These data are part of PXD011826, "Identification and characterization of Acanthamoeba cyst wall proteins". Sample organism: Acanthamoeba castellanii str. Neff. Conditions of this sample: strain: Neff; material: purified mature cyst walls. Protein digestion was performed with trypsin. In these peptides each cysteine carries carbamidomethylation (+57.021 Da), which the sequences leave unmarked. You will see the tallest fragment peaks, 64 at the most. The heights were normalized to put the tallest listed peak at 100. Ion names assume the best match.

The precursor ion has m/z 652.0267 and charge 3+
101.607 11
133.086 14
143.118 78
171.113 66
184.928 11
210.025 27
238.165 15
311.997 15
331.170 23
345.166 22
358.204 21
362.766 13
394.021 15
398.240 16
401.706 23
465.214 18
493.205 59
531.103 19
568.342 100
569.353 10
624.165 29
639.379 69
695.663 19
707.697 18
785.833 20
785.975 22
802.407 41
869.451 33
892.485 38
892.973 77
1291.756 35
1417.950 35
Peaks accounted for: y3 +NPK (358.204) | y5 +PL (568.342) | y6 +A (639.379) | y12 (1291.756) | y16^2+ (892.485) | b2 +VA (171.113) | a2 (143.118) | internal-PEEH (493.205)
Best candidate: VAPEEHPVLLTEAPLNPK - 0.75 / VAPEEHPVILTEAPLNPK - 0.15
I/L variants: identical fragment masses.
Measured neutral mass: 1953.058 Da